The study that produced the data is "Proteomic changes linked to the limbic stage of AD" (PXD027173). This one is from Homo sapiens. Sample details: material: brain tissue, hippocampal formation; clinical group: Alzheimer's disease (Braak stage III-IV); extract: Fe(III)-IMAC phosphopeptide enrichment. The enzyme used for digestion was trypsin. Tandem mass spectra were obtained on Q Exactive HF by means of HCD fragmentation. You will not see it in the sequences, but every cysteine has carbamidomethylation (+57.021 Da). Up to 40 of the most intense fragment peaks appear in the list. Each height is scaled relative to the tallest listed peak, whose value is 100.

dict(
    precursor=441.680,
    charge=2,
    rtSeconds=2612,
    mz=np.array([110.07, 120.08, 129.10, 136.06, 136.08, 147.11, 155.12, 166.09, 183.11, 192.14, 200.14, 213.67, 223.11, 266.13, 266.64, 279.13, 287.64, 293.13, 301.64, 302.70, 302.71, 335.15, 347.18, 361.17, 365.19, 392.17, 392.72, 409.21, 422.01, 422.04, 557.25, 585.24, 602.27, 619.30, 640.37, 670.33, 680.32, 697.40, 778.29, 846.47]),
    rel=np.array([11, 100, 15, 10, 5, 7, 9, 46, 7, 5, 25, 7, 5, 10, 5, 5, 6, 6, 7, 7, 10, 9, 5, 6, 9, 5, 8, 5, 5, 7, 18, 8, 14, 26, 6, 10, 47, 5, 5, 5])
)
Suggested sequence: NLHQS[Phospho]GF (secure, 99%)
Elemental formula: C35H52N11O14P
Monoisotopic mass: 881.3433 Da
Backbone bonds with an ion: 3 of 6
Order taken from the database: N1-H3, Q4-S5
Assigned peaks: y1 at 166.09, y2 at 223.11, b3 at 365.19, y5-H3PO4 at 557.25, y5-H3PO4++ at 279.13, y6-H3PO4 at 670.33, b3-H2O at 347.18, b6-H3PO4 at 619.30, a2 at 200.14, int(HQ) at 266.13, imm(H) at 110.07, imm(F) at 120.08